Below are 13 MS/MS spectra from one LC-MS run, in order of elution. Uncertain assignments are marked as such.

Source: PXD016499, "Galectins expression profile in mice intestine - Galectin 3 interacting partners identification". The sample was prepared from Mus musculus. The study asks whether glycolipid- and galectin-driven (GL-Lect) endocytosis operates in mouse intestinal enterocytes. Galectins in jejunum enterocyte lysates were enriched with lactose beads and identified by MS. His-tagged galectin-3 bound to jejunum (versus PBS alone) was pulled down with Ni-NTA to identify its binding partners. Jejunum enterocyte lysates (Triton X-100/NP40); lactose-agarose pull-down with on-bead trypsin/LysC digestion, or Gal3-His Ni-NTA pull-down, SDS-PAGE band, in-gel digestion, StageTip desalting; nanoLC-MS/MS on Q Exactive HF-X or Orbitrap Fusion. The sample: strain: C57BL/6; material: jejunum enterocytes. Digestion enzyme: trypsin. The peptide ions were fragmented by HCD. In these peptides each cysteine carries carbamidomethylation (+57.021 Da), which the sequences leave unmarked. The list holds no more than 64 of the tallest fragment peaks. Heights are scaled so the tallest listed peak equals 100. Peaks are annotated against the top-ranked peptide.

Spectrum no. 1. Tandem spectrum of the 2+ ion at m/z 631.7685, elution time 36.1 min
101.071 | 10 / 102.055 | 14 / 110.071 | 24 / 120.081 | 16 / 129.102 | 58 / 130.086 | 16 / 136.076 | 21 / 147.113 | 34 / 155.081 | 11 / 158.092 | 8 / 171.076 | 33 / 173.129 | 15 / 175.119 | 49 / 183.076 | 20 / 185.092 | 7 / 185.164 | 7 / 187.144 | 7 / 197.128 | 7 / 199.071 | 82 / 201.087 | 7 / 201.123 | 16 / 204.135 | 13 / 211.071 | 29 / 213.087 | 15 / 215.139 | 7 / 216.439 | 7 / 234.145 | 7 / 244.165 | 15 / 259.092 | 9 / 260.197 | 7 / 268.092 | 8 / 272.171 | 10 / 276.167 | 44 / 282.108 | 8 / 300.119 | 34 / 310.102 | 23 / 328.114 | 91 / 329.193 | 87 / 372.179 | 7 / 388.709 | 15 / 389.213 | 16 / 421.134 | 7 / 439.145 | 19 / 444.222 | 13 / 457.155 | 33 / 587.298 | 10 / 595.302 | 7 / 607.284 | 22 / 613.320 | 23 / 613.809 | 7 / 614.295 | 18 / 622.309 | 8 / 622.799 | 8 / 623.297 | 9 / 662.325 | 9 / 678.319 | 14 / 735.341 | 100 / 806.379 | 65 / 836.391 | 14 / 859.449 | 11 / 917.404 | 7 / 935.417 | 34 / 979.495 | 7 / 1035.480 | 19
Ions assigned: y1 = 175.12 | y2 = 272.17 | y3 = 329.19 | y4 = 444.22 | y5 = 607.28 | y6 = 678.32 | y7 = 735.34 | y8 = 806.38 | y9 = 935.42 | b2 = 199.07 | b3 = 328.11 | b4 = 457.16 | y1-NH3 = 158.09 | y9-H2O = 917.40 | b3-H2O = 310.10 | b4-H2O = 439.15 | a2 = 171.08 | a3 = 300.12 | internal-GP = 155.08 | internal-EA-H2O = 183.08 | internal-EA = 201.09 | internal-EE = 259.09 | imm E = 102.06 | imm Y = 136.08
Sequence: (+26)-DGEEAGAYDGPR
Match confidence: 85%
Other possibilities: something else, 15%
Explained intensity: 58% | Backbone bonds with an ion: 10 of 11 | Species: Mus musculus

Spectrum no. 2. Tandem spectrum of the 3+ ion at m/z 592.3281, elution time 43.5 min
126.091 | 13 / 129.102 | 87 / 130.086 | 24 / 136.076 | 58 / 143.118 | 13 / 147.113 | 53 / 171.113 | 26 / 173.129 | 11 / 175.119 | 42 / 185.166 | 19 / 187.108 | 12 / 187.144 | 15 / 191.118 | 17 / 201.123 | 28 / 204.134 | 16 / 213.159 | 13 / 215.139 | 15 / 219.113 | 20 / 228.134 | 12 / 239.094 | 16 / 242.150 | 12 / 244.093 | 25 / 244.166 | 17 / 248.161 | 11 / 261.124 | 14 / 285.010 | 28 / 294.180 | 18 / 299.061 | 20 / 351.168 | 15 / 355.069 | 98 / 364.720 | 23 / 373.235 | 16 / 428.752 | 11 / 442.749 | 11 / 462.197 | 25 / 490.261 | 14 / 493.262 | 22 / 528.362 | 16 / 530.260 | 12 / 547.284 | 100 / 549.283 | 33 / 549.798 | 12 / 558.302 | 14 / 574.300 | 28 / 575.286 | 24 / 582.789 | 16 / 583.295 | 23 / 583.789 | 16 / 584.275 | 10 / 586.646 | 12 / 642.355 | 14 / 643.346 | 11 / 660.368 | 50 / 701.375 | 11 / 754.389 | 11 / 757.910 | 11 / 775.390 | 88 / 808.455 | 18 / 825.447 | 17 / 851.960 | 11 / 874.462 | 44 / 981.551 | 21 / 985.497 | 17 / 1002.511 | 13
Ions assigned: y1 = 147.11 | y2 = 248.16 | y5 = 490.26 | y6 = 547.28 | y8 = 775.39 | y9 = 874.46 | y10 = 1002.51 | b1 = 171.11 | b5 = 660.37 | b9^2+ = 558.30 | y1-H2O = 129.10 | y1-NH3 = 130.09 | y6-NH3 = 530.26 | y10-NH3 = 985.50 | b5-H2O = 642.36 | b5-NH3 = 643.35 | b7-NH3^2+ = 442.75 | b9-NH3^2+ = 549.80 | a1 = 143.12 | a2 = 244.17 | precursor-NH3^3+ = 586.65 | internal-IGG = 228.13 | imm Y = 136.08
Sequence: (ac)-KTKPYIQVDIGGGQTK
Match confidence: 90%
Other possibilities: n/a
Chemical formula: C79H131N21O25 | Explained intensity: 46% | Backbone bonds with an ion: 10 of 15 | Species: Mus musculus

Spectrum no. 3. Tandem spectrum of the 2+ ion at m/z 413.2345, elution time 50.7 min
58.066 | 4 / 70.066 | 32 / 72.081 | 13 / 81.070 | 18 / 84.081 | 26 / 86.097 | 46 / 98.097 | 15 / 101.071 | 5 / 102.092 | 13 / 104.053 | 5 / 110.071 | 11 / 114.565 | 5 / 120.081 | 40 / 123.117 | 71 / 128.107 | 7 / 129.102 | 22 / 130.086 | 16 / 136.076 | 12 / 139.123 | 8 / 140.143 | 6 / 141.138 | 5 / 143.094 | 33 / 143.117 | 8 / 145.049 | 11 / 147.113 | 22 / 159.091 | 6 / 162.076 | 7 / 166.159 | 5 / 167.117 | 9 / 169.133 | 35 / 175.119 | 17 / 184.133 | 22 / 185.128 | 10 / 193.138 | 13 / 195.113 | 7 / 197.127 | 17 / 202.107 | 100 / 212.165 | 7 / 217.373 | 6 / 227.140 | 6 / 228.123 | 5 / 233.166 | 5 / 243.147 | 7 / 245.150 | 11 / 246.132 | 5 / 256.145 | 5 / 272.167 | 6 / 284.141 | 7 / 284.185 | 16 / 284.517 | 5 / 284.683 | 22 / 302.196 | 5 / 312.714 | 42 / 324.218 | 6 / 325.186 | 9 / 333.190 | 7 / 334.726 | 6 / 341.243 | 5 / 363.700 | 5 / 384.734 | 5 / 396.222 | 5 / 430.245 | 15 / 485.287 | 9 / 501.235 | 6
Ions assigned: y1 = 147.11 | y2 = 333.19 | y3 = 430.25 | b2 = 197.13 | b3 = 325.19 | b4 = 396.22 | y1-H2O = 129.10 | y1-NH3 = 130.09 | a1 = 98.10 | a2 = 169.13 | imm P = 70.07 | imm V = 72.08 | imm K-NH3 = 84.08 | imm Q = 101.07 | imm W = 159.09
Sequence: (+26)-VAQAPWK
Match confidence: 60%
Other possibilities: something else, 40%

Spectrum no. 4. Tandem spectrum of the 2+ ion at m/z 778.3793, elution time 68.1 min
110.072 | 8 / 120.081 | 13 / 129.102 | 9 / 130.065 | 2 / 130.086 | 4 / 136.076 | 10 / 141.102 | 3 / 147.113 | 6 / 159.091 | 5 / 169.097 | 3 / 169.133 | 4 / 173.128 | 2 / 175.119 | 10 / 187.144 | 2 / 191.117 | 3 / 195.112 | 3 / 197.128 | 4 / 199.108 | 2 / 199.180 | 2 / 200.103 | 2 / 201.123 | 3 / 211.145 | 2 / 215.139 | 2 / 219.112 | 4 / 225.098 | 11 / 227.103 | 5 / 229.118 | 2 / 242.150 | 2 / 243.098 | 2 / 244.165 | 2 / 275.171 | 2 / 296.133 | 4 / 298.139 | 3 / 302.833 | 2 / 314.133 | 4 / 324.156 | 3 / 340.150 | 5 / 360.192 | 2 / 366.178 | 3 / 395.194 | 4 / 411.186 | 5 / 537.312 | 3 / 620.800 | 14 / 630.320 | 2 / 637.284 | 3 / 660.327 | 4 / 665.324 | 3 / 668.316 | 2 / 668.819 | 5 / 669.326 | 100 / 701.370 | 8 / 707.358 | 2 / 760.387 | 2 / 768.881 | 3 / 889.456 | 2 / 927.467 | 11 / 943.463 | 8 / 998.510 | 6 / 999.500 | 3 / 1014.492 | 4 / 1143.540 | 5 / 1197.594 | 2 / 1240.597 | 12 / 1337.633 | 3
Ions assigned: y1 = 175.12 | y6 = 701.37 | y8 = 943.46 | y9 = 1014.49 | y10 = 1143.54 | y11 = 1240.60 | y11^2+ = 620.80 | y12 = 1337.63 | y12^2+ = 669.33 | b2 = 219.11 | y12-H2O^2+ = 660.33 | a2 = 191.12 | internal-AP-CO = 141.10 | internal-AP = 169.10 | internal-PP = 195.11 | internal-PE-CO = 199.11 | internal-PE = 227.10 | internal-P(ox)E = 243.10 | internal-PEA = 298.14 | internal-EAP(ox) = 314.13 | internal-PPE = 324.16 | internal-P(ox)EP = 340.15 | internal-APPE = 395.19 | internal-PEAP(ox) = 411.19 | internal-PPEAP(ox)E = 637.28 | imm F = 120.08 | imm W = 159.09
Sequence: FAPPEAP(ox)EPWSGVR
Match confidence: 60%
Other possibilities: something else, 40%

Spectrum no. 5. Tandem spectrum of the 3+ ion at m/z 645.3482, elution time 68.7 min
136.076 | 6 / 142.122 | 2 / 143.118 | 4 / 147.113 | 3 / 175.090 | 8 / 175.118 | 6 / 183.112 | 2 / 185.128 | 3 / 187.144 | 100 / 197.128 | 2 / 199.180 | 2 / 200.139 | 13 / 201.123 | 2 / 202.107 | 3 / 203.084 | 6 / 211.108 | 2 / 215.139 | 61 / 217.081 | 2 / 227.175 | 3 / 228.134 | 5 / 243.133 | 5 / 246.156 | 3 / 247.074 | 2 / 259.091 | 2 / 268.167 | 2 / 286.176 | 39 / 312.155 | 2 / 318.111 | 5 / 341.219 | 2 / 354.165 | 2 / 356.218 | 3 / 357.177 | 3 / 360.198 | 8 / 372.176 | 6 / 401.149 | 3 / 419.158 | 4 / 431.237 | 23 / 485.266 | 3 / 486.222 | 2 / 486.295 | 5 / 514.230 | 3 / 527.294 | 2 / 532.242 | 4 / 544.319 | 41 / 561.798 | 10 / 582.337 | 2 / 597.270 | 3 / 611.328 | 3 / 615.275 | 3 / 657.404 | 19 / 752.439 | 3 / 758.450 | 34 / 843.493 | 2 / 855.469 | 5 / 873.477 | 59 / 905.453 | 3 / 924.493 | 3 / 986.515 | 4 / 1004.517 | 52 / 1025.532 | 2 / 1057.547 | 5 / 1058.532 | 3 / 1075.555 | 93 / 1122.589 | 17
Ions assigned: y1 = 147.11 | y5 = 582.34 | y7 = 752.44 | y9 = 924.49 | y10 = 1025.53 | y11 = 1122.59 | y11^2+ = 561.80 | y12^2+ = 611.33 | b2 = 228.13 | b3 = 357.18 | b4 = 486.22 | y2-NH3 = 201.12 | b2-NH3 = 211.11 | a2 = 200.14
Sequence: NLEELLVPTGDGIHQVAK selected as M+1
Match confidence: 90%
Other possibilities: n/a
Chemical formula: C85H141N23O28 | Explained intensity: 10% | Backbone bonds with an ion: 10 of 17

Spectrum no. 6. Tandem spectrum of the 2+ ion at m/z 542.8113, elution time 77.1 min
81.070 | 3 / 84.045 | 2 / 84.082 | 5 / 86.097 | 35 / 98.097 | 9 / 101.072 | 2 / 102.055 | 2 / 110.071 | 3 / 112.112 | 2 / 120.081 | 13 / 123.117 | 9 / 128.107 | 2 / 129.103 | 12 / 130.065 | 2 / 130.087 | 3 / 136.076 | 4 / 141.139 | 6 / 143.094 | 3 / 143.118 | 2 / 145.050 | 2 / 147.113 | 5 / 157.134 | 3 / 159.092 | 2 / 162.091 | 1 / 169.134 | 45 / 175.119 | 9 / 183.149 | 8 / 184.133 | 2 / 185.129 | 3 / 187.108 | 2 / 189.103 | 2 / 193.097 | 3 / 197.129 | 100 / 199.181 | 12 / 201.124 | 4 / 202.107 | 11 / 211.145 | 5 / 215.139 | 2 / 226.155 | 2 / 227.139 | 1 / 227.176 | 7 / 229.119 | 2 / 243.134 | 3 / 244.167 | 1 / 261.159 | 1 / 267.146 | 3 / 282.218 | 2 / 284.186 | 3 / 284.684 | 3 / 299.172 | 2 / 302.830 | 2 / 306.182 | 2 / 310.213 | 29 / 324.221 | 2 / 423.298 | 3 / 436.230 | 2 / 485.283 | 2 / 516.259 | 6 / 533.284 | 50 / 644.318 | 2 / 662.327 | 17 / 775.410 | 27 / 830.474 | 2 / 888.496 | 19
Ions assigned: y1 = 175.12 | y4 = 436.23 | y5 = 533.28 | y5^2+ = 267.15 | y6 = 662.33 | y7 = 775.41 | y8 = 888.50 | b2 = 197.13 | b3 = 310.21 | b4 = 423.30 | y5-NH3 = 516.26 | y6-H2O = 644.32 | a1 = 98.10 | a2 = 169.13 | a3 = 282.22 | internal-AI-CO = 157.13 | internal-AI = 185.13 | internal-II-CO = 199.18 | internal-IE-CO = 215.14 | internal-II = 227.18 | internal-IE = 243.13 | imm E-H2O = 84.05 | imm L/I = 86.10 | imm E = 102.06 | imm F = 120.08
Sequence: (+26)-VAIIEPGGFR
Match confidence: 85%
Other possibilities: something else, 15%
Explained intensity: 76% | Backbone bonds with an ion: 6 of 9 | Species: Mus musculus

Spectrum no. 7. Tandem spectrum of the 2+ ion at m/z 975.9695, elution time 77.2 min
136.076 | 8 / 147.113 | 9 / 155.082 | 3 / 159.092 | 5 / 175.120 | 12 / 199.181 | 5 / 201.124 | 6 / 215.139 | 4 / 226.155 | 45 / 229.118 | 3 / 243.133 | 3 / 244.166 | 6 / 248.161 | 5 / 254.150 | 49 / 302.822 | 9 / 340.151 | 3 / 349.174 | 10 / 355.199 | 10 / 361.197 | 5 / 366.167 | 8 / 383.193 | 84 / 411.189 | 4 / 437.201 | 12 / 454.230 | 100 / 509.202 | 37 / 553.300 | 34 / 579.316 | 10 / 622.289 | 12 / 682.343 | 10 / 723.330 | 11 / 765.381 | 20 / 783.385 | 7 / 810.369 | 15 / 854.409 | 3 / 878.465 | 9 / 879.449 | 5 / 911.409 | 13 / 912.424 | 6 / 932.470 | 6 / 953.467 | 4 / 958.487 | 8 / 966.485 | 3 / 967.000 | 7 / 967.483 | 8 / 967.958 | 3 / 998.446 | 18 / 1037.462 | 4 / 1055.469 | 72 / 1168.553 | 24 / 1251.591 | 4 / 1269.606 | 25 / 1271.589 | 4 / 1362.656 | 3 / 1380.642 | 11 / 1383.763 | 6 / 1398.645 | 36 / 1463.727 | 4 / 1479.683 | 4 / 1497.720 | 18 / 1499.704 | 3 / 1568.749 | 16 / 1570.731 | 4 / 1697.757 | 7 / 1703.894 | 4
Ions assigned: y1 = 147.11 | y3 = 349.17 | y4 = 509.20 | y5 = 622.29 | y6 = 723.33 | y7 = 810.37 | y8 = 911.41 | y9 = 998.45 | y10 = 1055.47 | y11 = 1168.55 | y12 = 1269.61 | y13 = 1398.65 | y14 = 1497.72 | y15 = 1568.75 | b2 = 254.15 | b3 = 383.19 | b4 = 454.23 | b5 = 553.30 | b6 = 682.34 | b7 = 783.39 | y10-H2O = 1037.46 | y12-H2O = 1251.59 | y13-H2O = 1380.64 | b3-NH3 = 366.17 | b4-NH3 = 437.20 | b7-H2O = 765.38 | b8-H2O = 878.47 | b8-NH3 = 879.45 | a2 = 226.16 | a3 = 355.20 | internal-VE-CO = 201.12 | internal-TL = 215.14 | internal-VE = 229.12 | internal-LE = 243.13
Sequence: (+26)-NLEAVETLGSTSTICSDK
Match confidence: 85%
Other possibilities: something else, 15%
Explained intensity: 82% | Backbone bonds with an ion: 15 of 17

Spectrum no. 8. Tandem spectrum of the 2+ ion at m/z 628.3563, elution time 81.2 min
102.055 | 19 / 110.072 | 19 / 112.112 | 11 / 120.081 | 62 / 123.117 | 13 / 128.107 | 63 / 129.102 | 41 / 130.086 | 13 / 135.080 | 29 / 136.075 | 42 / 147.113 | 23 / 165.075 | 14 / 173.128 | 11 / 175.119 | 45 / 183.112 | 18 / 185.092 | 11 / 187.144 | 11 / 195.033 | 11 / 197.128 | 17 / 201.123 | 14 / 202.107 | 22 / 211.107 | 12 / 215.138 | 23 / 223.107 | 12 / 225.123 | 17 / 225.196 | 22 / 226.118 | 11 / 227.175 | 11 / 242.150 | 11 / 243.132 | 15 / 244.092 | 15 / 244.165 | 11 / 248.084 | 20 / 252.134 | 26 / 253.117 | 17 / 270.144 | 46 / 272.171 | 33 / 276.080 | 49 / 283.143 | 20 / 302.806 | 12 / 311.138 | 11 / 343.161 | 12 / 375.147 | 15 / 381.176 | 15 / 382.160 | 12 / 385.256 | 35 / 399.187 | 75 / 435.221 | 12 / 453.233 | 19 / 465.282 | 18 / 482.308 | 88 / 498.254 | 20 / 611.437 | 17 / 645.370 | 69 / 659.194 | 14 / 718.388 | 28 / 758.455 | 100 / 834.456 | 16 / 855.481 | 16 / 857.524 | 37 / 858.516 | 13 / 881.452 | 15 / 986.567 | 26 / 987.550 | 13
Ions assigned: y1 = 175.12 | y3 = 385.26 | y4 = 482.31 | y5 = 645.37 | y6 = 758.46 | y7 = 857.52 | y8 = 986.57 | b2 = 270.14 | b3 = 399.19 | b4 = 498.25 | y4-NH3 = 465.28 | b2-H2O = 252.13 | b2-NH3 = 253.12 | b3-H2O = 381.18 | b3-NH3 = 382.16 | a1 = 128.11 | a2 = 242.15 | internal-NE = 244.09 | internal-NEV = 343.16 | imm E = 102.06 | imm Y = 136.08
Sequence: (ac)-LNEVLYPPLR
Match confidence: 70%
Other possibilities: something else, 30%

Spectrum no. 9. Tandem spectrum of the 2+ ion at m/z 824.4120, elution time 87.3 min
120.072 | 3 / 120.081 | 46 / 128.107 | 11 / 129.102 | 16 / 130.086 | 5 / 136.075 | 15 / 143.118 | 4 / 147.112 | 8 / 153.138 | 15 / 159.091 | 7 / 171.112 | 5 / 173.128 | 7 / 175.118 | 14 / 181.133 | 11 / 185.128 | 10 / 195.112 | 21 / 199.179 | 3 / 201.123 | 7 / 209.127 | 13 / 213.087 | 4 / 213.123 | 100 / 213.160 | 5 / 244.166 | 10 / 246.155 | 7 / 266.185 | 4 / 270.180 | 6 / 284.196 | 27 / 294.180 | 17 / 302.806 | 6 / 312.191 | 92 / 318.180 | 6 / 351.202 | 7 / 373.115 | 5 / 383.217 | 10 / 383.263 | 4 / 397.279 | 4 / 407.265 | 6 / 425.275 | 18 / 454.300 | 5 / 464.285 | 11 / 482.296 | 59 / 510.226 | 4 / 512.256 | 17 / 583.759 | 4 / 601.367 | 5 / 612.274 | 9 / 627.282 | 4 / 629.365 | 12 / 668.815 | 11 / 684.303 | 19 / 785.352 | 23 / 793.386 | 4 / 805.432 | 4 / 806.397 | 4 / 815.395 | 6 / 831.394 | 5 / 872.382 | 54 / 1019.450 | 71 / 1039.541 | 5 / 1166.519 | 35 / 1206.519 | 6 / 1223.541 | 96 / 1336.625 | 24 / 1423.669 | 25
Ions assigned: y1 = 175.12 | y2 = 246.16 | y3 = 383.22 | y4 = 512.26 | y5 = 627.28 | y6 = 684.30 | y7 = 785.35 | y8 = 872.38 | y9 = 1019.45 | y9^2+ = 510.23 | y10 = 1166.52 | y10^2+ = 583.76 | y11 = 1223.54 | y11^2+ = 612.27 | y12 = 1336.63 | y12^2+ = 668.82 | b2 = 213.12 | b3 = 312.19 | b4 = 425.28 | b5 = 482.30 | b6 = 629.37 | y11-NH3 = 1206.52 | b2-H2O = 195.11 | b3-H2O = 294.18 | b4-H2O = 407.27 | b5-H2O = 464.29 | a1 = 128.11 | a2 = 185.13 | a3 = 284.20 | a4 = 397.28 | a5 = 454.30 | a6 = 601.37 | precursor-H2O^2+ = 815.40 | internal-LG-CO = 143.12 | internal-LG = 171.11 | internal-VL = 213.16 | internal-GVL = 270.18 | internal-LGF = 318.18 | imm F = 120.08
Sequence: (ac)-LGVLGFFSTGDEHAR
Match confidence: 85%
Other possibilities: something else, 15%
Chemical formula: C74H110N20O23 | Explained intensity: 82% | Backbone bonds with an ion: 13 of 14 | Species: Mus musculus

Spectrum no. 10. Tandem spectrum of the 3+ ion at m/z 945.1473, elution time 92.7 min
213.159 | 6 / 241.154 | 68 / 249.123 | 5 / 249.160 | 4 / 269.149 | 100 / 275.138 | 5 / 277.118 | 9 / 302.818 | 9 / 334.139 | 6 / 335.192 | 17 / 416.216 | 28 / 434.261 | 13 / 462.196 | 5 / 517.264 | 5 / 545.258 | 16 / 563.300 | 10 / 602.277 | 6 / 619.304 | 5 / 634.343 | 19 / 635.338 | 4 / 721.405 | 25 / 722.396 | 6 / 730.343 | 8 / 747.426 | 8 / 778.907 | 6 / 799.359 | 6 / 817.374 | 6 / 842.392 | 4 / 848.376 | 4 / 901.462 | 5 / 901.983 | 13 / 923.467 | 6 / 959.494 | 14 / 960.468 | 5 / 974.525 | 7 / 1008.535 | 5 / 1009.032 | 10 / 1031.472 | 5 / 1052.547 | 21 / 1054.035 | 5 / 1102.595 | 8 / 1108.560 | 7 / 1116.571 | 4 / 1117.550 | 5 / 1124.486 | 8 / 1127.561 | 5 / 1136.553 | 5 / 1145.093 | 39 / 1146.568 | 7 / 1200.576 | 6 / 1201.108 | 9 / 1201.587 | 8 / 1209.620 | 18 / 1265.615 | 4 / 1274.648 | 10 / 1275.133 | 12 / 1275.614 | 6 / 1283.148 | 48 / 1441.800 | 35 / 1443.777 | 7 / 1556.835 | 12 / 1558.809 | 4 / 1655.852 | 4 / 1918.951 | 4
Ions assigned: y3 = 335.19 | y4 = 434.26 | y5 = 563.30 | y6 = 634.34 | y7 = 747.43 | y10 = 1102.60 | y13 = 1441.80 | y13^2+ = 721.41 | y14 = 1556.84 | y14^2+ = 778.91 | y16^2+ = 901.98 | y17^2+ = 959.49 | y18^2+ = 1009.03 | y19^2+ = 1052.55 | y20^2+ = 1116.57 | y21^2+ = 1145.09 | y22^2+ = 1209.62 | y23^2+ = 1283.15 | b2 = 269.15 | b3 = 416.22 | b4 = 545.26 | b5 = 602.28 | b6 = 730.34 | b7 = 817.37 | b9 = 1031.47 | b21^2+ = 1200.58 | y22-NH3^2+ = 1201.11 | y23-NH3^2+ = 1274.65 | b7-H2O = 799.36 | b20-NH3^2+ = 1127.56 | a2 = 241.15 | a4 = 517.26 | internal-EF-CO = 249.12 | internal-EF = 277.12 | internal-FEG = 334.14 | internal-FEGQ = 462.20
Sequence: (+26)-IEFEGQSVDFVDPNKQNLIAEVSTK
Match confidence: 85%
Other possibilities: something else, 15%
Explained intensity: 79% | Backbone bonds with an ion: 16 of 24 | Species: Mus musculus

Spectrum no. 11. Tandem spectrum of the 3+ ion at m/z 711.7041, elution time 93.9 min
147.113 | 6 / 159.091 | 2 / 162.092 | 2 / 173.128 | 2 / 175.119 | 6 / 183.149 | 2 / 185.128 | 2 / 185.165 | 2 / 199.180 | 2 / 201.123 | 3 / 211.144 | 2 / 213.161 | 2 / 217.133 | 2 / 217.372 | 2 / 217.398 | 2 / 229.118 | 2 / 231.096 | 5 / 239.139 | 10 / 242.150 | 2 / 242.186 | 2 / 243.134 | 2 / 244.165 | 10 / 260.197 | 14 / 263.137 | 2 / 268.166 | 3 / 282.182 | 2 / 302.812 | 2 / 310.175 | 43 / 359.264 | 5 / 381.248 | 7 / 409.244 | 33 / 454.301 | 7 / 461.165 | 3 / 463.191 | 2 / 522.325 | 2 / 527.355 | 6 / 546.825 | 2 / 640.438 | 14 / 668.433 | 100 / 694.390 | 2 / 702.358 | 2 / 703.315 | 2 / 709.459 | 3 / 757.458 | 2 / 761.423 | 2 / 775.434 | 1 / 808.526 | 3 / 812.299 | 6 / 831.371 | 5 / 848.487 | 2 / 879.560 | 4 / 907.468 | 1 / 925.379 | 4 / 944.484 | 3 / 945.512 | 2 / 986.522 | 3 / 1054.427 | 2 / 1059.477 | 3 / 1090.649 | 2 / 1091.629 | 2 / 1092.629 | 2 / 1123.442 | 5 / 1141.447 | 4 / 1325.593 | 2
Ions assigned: y1 = 147.11 | y2 = 244.17 | y4 = 454.30 | y7 = 709.46 | y8 = 808.53 | y9 = 879.56 | b7 = 812.30 | b8 = 925.38 | b8^2+ = 463.19 | b9 = 1054.43 | b10 = 1141.45 | b12 = 1325.59 | b10-H2O = 1123.44
Sequence: RGTDECAIESIAVAAIPIPK plus a sodium ion in place of a proton (+21.982 Da), site not determined
Match confidence: 90%
Other possibilities: n/a
Species: Mus musculus

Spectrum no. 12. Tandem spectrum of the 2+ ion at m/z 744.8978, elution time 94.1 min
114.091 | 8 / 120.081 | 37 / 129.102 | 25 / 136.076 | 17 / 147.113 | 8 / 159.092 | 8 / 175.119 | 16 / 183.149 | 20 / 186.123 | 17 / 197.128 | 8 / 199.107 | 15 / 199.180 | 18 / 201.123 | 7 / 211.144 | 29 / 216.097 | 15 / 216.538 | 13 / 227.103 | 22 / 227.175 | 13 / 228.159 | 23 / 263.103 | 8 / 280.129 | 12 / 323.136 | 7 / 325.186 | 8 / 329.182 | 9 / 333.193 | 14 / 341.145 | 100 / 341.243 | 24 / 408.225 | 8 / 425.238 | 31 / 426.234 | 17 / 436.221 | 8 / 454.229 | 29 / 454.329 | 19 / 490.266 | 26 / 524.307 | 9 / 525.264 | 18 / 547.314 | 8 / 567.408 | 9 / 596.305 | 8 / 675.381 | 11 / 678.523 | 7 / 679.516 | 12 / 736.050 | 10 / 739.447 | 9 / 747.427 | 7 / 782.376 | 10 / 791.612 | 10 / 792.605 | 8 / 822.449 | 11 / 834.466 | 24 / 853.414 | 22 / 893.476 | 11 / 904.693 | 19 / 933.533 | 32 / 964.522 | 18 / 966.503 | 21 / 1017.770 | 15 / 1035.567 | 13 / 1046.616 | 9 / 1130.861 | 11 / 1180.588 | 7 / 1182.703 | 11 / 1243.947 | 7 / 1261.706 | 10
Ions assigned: y2 = 280.13 | y4 = 490.27 | y6 = 675.38 | y7 = 822.45 | y8 = 893.48 | y9 = 964.52 | y10 = 1035.57 | b2 = 227.10 | b3 = 341.15 | b4 = 454.23 | b5 = 525.26 | b6 = 596.31 | y2-NH3 = 263.10 | b3-H2O = 323.14 | b4-H2O = 436.22 | b9-H2O = 853.41 | a2 = 199.11 | a4 = 426.23 | internal-PIN = 325.19 | internal-FGK = 333.19 | imm F = 120.08
Sequence: (+26)-EANLAAAFGKPINF
Match confidence: 90%
Other possibilities: n/a
Explained intensity: 41% | Backbone bonds with an ion: 9 of 13 | Species: Mus musculus

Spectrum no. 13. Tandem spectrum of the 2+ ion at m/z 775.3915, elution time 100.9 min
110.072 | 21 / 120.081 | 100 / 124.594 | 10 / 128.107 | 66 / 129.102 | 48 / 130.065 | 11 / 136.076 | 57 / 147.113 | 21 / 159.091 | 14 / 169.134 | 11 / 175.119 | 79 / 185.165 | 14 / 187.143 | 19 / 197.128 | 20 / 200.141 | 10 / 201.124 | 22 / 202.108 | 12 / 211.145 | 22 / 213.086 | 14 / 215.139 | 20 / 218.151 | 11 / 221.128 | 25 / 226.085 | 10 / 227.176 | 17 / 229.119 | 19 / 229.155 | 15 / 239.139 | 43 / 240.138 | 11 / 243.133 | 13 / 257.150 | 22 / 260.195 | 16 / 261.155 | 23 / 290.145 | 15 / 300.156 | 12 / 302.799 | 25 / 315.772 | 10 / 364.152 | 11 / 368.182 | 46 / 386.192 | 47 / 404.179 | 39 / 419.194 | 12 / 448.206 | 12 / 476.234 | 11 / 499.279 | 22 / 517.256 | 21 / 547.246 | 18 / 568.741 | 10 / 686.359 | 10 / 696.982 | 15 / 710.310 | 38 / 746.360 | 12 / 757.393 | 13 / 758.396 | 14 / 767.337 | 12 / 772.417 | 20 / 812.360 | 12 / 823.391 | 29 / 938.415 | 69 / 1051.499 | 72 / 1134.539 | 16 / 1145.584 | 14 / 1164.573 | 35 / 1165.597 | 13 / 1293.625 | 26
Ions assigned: y1 = 175.12 | y2 = 290.15 | y3 = 419.19 | y4 = 547.25 | y5 = 710.31 | y6 = 823.39 | y7 = 938.42 | y8 = 1051.50 | y9 = 1164.57 | y10 = 1293.63 | b2 = 257.15 | b3 = 386.19 | b4 = 499.28 | y8-H2O^2+ = 517.26 | b2-H2O = 239.14 | b3-H2O = 368.18 | a1 = 128.11 | a2 = 229.16 | internal-LD-CO = 201.12 | internal-EL-CO = 215.14 | internal-LL = 227.18 | internal-LD = 229.12 | internal-EL = 243.13 | imm Y = 136.08
Sequence: (ac)-LTELLDLYQEDR
Match confidence: 85%
Other possibilities: something else, 15%
Chemical formula: C68H108N16O25 | Explained intensity: 53% | Backbone bonds with an ion: 10 of 11 | Species: Mus musculus